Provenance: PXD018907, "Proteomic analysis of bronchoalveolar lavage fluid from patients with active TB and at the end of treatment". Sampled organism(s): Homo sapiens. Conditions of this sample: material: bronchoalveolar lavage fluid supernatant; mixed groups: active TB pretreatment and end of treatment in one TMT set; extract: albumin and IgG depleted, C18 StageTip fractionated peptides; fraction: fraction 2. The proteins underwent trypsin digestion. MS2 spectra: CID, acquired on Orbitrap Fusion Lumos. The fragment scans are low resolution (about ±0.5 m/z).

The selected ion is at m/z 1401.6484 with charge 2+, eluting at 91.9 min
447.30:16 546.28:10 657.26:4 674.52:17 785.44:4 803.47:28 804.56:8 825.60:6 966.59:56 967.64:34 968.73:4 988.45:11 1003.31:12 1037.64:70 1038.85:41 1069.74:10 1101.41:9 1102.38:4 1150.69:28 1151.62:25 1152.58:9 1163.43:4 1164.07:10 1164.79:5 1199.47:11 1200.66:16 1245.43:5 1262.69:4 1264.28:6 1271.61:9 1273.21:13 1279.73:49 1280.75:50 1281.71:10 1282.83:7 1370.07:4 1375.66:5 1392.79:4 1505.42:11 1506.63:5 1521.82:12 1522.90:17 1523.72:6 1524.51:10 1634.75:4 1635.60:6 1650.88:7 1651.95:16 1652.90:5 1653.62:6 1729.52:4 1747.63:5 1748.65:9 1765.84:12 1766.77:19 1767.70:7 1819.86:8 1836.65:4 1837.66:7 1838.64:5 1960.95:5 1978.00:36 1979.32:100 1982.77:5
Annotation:
m/z 447.30: y2
m/z 674.52: y4
m/z 803.47: y5
m/z 966.59: y6
m/z 1037.64: y7
m/z 1150.69: y8
m/z 1279.73: y9
m/z 1392.79: y10
m/z 1521.82: y11
m/z 1650.88: y12
m/z 1765.84: y13
m/z 1978.00: y15
m/z 1069.74: y16++
m/z 1199.47: y19++
m/z 1836.65: b16
m/z 785.44: y5-H2O
m/z 1262.69: y9-NH3
m/z 1960.95: y15-NH3
m/z 546.28: b5-H2O
m/z 1634.75: b14-H2O
m/z 1635.60: b14-NH3
m/z 1747.63: b15-H2O
m/z 1982.77: b17-NH3
m/z 804.56: y5 isotope
m/z 967.64: y6 isotope
m/z 1151.62: y8 isotope
Best hit: EEFASTC[+57.0215]PDDEEIELAYEQVAK[+229.1629]
Reliability: almost certain
PTMs: carbamidomethylation on C7 and a TMT 6/10/11-plex tag on K22
Backbone bonds with an ion: 14 of 21
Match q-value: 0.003
Source protein: Chloride intracellular channel protein 1 (CLIC1, O00299)
Location: 217-238
Taxon: Homo sapiens
Order taken from the database: E1-F3, A4-T6, P8-D9, Q19-V20, A21-K22